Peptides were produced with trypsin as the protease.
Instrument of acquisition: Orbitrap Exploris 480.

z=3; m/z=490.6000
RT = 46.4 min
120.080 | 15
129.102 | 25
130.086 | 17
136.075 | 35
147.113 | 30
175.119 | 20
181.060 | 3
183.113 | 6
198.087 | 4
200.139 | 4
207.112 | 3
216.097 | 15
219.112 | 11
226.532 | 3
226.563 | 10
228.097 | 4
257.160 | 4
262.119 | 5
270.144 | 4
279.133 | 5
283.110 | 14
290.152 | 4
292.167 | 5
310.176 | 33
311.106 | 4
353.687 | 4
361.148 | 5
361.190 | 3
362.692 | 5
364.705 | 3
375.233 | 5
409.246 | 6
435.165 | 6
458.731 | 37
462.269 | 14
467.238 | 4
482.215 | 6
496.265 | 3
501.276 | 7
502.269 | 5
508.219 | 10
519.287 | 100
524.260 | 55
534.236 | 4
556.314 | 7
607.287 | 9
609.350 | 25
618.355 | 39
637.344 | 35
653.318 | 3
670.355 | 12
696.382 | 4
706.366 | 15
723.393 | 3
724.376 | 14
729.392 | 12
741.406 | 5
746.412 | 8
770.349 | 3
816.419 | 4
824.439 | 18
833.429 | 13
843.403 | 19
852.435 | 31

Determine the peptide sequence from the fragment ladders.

Precursor: m/z 490.6000; charge: 3+; neutral mass: 1468.778 Da.

y ladder, read from the C-terminal end, beginning with water plus a proton (19.018):
y1 175.119: +156.101 = R
y3 375.233: +200.114 = perhaps L/I + S, or T + V (order unknown)
y4 462.269: +87.036 = S
y5 519.287: +57.018 = G
y6 618.355: +99.068 = V
y7 746.412: +128.057 = Q
Subtracting the last y ion from MH+: 723.37 = a gap (residues unknown)

b series, N-terminal end first, starting from the mass of a proton (1.007):
b? 467.238: +466.231 = a gap (residues unknown)
b? 524.260: +57.022 = G
b? 637.344: +113.084 = L/I
b? 724.376: +87.032 = S
b? 852.435: +128.059 = Q

From these steps alone: <gap 466.231>GLSQVGS<gap 200.114>R. Any L could be I.

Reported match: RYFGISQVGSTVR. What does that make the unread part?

Gap 466.231 -> RYF (466.233)
Gap 200.114 -> TV (200.116)
Whole peptide: calculated 1468.779 Da, measured 1468.778.

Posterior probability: 99%
Annotated peaks: imm(F) 120.08 | imm(Y) 136.08 | y1 175.12 | int SQ-H2O 198.09 | int SQ 216.10 | y2-NH3 257.16 | b6-H2O^2 353.69 | b6^2 362.69 | y7-H2O^2 364.71 | y3 375.23 | y4 462.27 | b3 467.24 | a4 496.27 | y5-H2O 501.28 | y5 519.29 | b4 524.26 | a5 609.35 | y6 618.36 | b5 637.34 | a6 696.38 | b6-H2O 706.37 | b6 724.38 | y7-NH3 729.39 | y7 746.41 | y8-NH3 816.42 | a7 824.44 | b7 852.44